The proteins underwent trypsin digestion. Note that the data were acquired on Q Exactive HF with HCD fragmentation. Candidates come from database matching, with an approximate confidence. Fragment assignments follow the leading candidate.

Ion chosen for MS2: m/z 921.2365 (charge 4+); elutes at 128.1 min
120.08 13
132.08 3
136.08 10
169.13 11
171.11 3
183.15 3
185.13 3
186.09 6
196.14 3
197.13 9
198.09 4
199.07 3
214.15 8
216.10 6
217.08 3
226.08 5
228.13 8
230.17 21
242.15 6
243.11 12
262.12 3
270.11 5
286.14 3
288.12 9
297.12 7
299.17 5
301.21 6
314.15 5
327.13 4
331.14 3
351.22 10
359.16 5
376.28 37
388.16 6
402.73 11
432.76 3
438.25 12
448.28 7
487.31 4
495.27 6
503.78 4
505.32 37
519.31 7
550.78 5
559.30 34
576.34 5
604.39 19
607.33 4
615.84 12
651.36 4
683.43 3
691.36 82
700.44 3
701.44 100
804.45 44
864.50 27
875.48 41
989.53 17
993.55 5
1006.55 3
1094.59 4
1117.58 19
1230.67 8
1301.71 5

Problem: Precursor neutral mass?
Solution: Evaluating 4 × (m/z − 1.00728) gives 3680.917 Da.

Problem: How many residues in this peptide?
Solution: The peptide has 31 residues.

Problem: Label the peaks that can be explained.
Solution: 376.28 y1, 505.32 y2, 604.39 y3, 701.44 y4, 351.22 y4^2, 864.50 y5, 432.76 y5^2, 993.55 y6, 1094.59 y7, 301.21 b1, 448.28 b2, 519.31 b3, 576.34 b4, 691.36 b5, 804.45 b6, 875.48 b7, 989.53 b8, 1117.58 b9, 1230.67 b10, 1301.71 b11, 487.31 y2-H2O, 683.43 y4-H2O, 169.13 int(PV-CO), 171.11 int(AV), 185.13 int(IA), 186.09 int(AN), 197.13 int(PV), 198.09 int(NT-H2O), 199.07 int(TD-H2O), 214.15 int(QL-CO), 216.10 int(NT), 217.08 int(TD), 228.13 int(VQ), 242.15 int(QL), 243.11 int(NQ), 262.12 int(FN), 270.11 int(ATD-H2O), 286.14 int(GDI), 288.12 int(ATD), 299.17 int(IAN), 314.15 int(ANQ), 359.16 int(ATDA), 120.08 immonium F, 136.08 immonium Y, 230.17 cleaved tag

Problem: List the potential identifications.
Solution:
* (tmt)-AFAGDIANQLATDAVQILGGNGFNTEYPVEK(tmt) (99%)

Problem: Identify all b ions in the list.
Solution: b1, b2, b3, b4, b5, b6, b7, b8, b9, b10 and b11.

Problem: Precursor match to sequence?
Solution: A theoretical m/z of 921.2346 puts the error at +2.1 ppm.

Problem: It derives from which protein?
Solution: Medium-chain specific acyl-CoA dehydrogenase, mitochondrial (ACADM, P11310), residues 359 to 389.